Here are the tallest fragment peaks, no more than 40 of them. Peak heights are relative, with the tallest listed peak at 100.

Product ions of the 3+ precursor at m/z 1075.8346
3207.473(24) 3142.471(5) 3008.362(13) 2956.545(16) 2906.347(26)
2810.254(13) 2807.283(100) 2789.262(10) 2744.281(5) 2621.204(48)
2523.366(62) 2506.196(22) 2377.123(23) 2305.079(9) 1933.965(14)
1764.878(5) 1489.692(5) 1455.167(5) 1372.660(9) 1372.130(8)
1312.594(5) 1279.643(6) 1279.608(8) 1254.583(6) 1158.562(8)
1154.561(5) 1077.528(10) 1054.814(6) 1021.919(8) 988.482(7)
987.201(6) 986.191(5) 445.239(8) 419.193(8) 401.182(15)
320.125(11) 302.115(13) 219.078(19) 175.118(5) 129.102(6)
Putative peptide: M[+15.9949]ATVWDEAEQDGIGEEVLKM[+15.9949]STEEIVQR (90%)
Modified residues: oxidation on M1 and oxidation on M20; Chemical formula: C135H217N35O52S2; Monoisotopic mass: 3224.4853 Da; Share of listed intensity explained: 53%; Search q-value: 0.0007; Protein: 26S proteasome regulatory subunit 6A (Psmc3, O88685); Neutral mass: 3224.482 Da
Identified fragments: y1 175.118, b2 219.078, b3-H2O 302.115, b3 320.125, b4-H2O 401.182, b4 419.193, y17 1933.965, y21 2377.123, y22 2506.196, y23 2621.204, y24-H2O 2789.262, y24 2807.283, y25 2906.347

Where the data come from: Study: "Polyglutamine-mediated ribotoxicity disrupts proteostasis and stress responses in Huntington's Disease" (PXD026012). Species listed for the study: Homo sapiens and Mus musculus. The protease used was trypsin. Processing: isotope clusters collapsed and converted to charge 1; other peaks left as measured.